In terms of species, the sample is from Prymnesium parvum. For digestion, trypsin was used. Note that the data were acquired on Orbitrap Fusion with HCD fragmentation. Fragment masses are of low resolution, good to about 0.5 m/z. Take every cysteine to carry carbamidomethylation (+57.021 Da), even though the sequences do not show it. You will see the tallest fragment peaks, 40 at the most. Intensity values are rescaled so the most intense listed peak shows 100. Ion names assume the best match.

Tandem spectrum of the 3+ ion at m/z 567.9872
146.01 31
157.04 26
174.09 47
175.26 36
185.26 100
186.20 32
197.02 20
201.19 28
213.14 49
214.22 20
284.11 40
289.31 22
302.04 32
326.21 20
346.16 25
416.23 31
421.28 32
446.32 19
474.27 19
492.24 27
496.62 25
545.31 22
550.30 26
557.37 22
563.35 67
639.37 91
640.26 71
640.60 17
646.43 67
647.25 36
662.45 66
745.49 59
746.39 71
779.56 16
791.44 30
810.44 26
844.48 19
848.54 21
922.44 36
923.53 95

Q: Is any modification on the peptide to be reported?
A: Yes. Present: oxidation on M3.

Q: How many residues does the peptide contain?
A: It has 17 residues.

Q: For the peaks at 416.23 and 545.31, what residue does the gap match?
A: The residue mass of glutamate (E) is 129.04, which matches the gap of 129.08.

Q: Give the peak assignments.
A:
416.23,y4
545.31,y5 +E
646.43,y6 +T
185.26,b2 +LA
474.27,b5 +M(+15.99)AA
844.48,b9
557.37,b6-H2O
446.32,a5
745.49,y7 or b8
647.25,y6+i

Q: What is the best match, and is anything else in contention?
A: LAM(+15.99)AATLGVIVTEAGIR, 0.99

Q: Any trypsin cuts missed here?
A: No missed cleavages.

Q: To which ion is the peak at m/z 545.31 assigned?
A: The ion observed at m/z 545.31 is y5. It represents the last 5 residues (EAGIR), charge 1+.

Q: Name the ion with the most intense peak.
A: The signal at m/z 185.26 corresponds to b2, namely the first 2 residues (LA), charge 1+.